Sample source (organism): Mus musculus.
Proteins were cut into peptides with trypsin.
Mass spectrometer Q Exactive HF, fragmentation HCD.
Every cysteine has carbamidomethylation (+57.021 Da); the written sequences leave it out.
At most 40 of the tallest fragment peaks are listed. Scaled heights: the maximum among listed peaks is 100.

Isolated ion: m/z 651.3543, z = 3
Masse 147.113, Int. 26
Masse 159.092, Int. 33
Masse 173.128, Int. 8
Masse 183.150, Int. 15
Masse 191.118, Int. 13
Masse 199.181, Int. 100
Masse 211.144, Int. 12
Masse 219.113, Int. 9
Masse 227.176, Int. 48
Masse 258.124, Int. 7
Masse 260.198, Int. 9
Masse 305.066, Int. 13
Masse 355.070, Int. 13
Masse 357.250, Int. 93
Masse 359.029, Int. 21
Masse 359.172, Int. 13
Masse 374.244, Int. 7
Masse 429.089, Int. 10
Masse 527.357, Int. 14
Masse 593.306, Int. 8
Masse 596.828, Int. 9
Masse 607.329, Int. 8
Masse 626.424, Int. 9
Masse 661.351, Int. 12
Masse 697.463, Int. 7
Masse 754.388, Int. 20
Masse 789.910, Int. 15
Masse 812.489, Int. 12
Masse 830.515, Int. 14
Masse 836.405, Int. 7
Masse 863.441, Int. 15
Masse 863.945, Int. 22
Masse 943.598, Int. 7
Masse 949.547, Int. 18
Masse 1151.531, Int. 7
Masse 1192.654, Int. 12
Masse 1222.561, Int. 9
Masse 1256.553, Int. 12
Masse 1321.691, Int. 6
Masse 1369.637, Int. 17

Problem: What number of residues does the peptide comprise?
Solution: 17 residues long.

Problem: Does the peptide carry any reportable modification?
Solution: No, none.

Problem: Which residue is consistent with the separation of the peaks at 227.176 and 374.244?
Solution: A gap of 147.068 fits phenylalanine (F), residue mass 147.068.

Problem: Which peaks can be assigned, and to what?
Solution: y1 +K = 147.113 | y2 +L = 260.198 | y3 +P = 357.250 | y5 +GI = 527.357 | y6 +V = 626.424 | y7 +A = 697.463 | y8 +D = 812.489 | y9 +H = 949.547 | y11 +GW = 1192.654 | y11^2 = 596.828 | y12 +E = 1321.691 | y12^2 = 661.351 | y13^2 +W = 754.388 | y14^2 +A = 789.910 | y15^2 +F = 863.441 | b2 +LL = 227.176 | b3 +F = 374.244 | a2 = 199.181 | internal-IP-CO = 183.150 | internal-FA-CO = 191.118 | internal-IP = 211.144 | internal-FA = 219.113 | internal-AW = 258.124 | imm. W = 159.092 | y15^2 13C = 863.945

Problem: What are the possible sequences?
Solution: LLFAWEGWHDAVGIPLK (0.99)

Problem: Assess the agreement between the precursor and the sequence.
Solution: That is an error of +2.8 ppm, since the calculated m/z is 651.3525.

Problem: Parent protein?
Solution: Angiotensin-converting enzyme (Ace, P09470), residues 190 to 206.

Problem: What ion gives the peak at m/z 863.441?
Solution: mz=863.441; ion=y15^2; description=the last 15 residues (FAWEGWHDAVGIPLK), charge 2+